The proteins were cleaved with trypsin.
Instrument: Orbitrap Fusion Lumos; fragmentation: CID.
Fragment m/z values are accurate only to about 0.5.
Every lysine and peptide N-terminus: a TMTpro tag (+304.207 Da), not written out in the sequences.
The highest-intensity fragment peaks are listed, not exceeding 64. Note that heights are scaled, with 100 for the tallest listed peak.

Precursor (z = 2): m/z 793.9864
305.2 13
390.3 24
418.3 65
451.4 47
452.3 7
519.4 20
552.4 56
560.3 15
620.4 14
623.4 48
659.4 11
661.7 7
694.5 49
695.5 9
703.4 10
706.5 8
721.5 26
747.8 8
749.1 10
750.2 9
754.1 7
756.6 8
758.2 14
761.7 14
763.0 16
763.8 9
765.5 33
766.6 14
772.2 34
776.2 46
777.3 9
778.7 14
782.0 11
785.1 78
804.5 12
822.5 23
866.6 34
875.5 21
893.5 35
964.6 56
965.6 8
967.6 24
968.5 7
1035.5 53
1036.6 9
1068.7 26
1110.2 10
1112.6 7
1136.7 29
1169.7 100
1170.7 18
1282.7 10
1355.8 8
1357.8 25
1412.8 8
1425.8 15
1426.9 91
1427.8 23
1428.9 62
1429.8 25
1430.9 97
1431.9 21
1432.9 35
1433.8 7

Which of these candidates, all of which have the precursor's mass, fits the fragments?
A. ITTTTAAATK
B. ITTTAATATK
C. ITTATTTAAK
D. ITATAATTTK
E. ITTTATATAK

The answer is A.

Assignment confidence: near certain, 99%
Annotated peaks:
390.3 → a1
418.3 → b1
451.4 → y1
452.3 → y1 iso1
519.4 → b2
552.4 → y2
620.4 → b3
623.4 → y3
694.5 → y4
695.5 → y4 iso1
703.4 → b4-H2O
721.5 → b4
765.5 → y5
766.6 → y5 iso1
785.1 → precursor-H2O²⁺
804.5 → b5-H2O
822.5 → b5
866.6 → y6
875.5 → b6-H2O
893.5 → b6
964.6 → b7
965.6 → b7 iso1
967.6 → y7
968.5 → y7 iso1
1035.5 → b8
1036.6 → b8 iso1
1068.7 → y8
1136.7 → b9
1169.7 → y9
1170.7 → y9 iso1